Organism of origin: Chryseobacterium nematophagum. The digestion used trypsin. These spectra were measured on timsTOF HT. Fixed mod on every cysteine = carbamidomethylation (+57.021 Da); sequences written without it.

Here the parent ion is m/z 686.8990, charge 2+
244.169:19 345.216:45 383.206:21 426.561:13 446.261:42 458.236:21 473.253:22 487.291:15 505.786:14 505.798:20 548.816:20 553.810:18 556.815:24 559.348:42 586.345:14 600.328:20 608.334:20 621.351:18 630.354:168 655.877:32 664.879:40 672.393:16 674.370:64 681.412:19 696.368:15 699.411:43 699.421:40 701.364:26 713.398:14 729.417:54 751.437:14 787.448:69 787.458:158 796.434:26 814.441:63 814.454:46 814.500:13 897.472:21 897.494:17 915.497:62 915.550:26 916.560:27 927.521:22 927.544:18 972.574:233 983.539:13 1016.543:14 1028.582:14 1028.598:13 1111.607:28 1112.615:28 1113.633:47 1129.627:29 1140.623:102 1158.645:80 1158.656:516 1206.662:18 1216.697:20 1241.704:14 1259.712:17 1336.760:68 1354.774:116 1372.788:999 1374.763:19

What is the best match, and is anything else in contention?
ITWGKLDITTPK, 0.99

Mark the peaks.
244.169 y2 +PK, 345.216 y3 +T, 446.261 y4 +T, 559.348 y5 +I, 674.370 y6 +D, 787.458 y7 +L, 915.550 y8 +K, 972.574 y9 +G, 1158.656 y10 +W, 1259.712 y11 +T, 630.354 y11^2, 458.236 b4, 586.345 b5 +K, 699.421 b6 +L, 814.441 b7 +D, 927.521 b8 +I, 1028.582 b9 +T, 1129.627 b10 +T, 1140.623 y10-H2O, 1241.704 y11-H2O, 621.351 y11-H2O^2, 383.206 b3-H2O, 681.412 b6-H2O, 796.434 b7-H2O, 505.786 b9-H2O^2, 1111.607 b10-H2O, 1112.615 b10-NH3, 1372.788 parent, 473.253 int TWGK, 916.560 y8 isotope

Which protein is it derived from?
Deoxyhypusine synthase (D1632_16825, A0A3M7L6Z5), residues 291 to 302; number of other genes with the same peptide: 1.